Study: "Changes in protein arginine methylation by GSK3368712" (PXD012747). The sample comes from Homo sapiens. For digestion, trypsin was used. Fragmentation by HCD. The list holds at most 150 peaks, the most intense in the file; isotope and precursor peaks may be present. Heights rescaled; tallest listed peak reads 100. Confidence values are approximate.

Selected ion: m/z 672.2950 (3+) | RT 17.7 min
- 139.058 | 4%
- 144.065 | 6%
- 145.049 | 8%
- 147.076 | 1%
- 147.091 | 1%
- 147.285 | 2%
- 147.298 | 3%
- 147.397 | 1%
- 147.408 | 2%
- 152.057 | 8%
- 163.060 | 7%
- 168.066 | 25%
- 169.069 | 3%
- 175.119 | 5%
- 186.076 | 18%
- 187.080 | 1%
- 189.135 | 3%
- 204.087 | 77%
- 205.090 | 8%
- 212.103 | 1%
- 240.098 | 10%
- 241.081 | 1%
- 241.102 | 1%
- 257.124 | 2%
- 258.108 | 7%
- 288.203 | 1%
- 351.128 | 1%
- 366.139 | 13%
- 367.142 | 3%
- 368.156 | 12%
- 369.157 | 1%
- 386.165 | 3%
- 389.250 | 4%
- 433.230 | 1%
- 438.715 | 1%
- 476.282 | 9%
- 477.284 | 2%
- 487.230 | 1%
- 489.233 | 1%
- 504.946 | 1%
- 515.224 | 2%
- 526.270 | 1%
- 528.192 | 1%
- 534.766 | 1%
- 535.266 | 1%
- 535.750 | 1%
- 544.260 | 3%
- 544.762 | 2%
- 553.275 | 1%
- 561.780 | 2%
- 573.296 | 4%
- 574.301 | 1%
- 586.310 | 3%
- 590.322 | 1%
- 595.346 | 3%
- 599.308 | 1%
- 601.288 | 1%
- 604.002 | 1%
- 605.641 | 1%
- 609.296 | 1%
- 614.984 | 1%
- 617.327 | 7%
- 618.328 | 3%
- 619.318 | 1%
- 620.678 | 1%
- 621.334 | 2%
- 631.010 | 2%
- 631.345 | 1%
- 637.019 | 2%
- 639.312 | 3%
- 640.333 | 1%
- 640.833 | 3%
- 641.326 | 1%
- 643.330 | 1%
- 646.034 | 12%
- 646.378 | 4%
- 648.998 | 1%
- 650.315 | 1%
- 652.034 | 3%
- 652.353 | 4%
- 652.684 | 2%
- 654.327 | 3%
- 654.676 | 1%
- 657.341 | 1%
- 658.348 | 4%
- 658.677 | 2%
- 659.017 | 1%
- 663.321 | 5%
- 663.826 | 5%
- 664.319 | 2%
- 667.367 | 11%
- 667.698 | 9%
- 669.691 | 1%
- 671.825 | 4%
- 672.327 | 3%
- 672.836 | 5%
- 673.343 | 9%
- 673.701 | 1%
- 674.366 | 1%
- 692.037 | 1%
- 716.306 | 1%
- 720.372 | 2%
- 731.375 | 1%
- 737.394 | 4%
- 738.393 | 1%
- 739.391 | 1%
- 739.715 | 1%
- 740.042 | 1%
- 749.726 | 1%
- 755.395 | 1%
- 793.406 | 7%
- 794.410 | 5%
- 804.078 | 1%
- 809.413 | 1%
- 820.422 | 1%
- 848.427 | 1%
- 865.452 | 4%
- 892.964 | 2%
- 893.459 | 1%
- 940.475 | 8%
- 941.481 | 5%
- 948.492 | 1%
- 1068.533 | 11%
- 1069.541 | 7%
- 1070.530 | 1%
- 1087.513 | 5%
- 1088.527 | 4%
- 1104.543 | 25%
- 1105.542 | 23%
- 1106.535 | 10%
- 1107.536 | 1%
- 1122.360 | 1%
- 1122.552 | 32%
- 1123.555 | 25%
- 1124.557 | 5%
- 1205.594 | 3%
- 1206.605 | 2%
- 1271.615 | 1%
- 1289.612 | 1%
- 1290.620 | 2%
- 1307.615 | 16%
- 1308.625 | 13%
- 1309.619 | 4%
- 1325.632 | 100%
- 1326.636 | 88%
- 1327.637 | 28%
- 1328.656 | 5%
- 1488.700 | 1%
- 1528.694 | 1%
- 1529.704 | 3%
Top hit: EQQFN[+892.3172]STIR
Probability: 90%
Chemical formula: C81H131N17O42
Monoisotopic mass: 2013.8638 Da
Precursor error: -0.3 ppm
Explained intensity: 59%
Backbone bonds with an ion: 7 of 8
Observed mass: 2013.863 Da
Order not fixed by the main ion series: E1-Q2
Fragment assignments:
* 144.07 = HexNAc fragment
* 168.07 = HexNAc-2H2O
* 169.07 = HexNAc-2H2O isotope
* 175.12 = y(1)+
* 186.08 = HexNAc-H2O
* 187.08 = HexNAc-H2O isotope
* 204.09 = HexNAc
* 205.09 = HexNAc isotope
* 240.10 = b(2)-H2O+
* 241.08 = b(2)-NH3+
* 241.10 = b(2)-H2O+ isotope
* 257.12 = internal QQ
* 258.11 = b(2)+
* 288.20 = y(2)+
* 366.14 = HexHexNAc
* 367.14 = HexHexNAc isotope
* 368.16 = b(3)-H2O+
* 369.16 = b(3)-H2O+ isotope
* 386.17 = b(3)+
* 389.25 = y(3)+
* 433.23 = y(7)++
* 476.28 = y(4)+
* 477.28 = y(4)+ isotope
* 515.22 = b(4)-H2O+
* 528.19 = Hex2HexNAc
* 561.78 = Y0++
* 573.30 = y(5)-NH3+
* 574.30 = y(5)-NH3+ isotope
* 590.32 = y(5)+
* 663.32 = Y1++
* 663.83 = Y1++ isotope
* 720.37 = y(6)-NH3+
* 737.39 = y(6)+
* 738.39 = y(6)+ isotope
* 848.43 = y(7)-NH3+
* 865.45 = y(7)+
* 1122.55 = Y0+
* 1123.56 = Y0+ isotope
* 1124.56 = Y0+ 2nd isotope
* 1325.63 = Y1+
* 1326.64 = Y1+ isotope
* 1327.64 = Y1+ 2nd isotope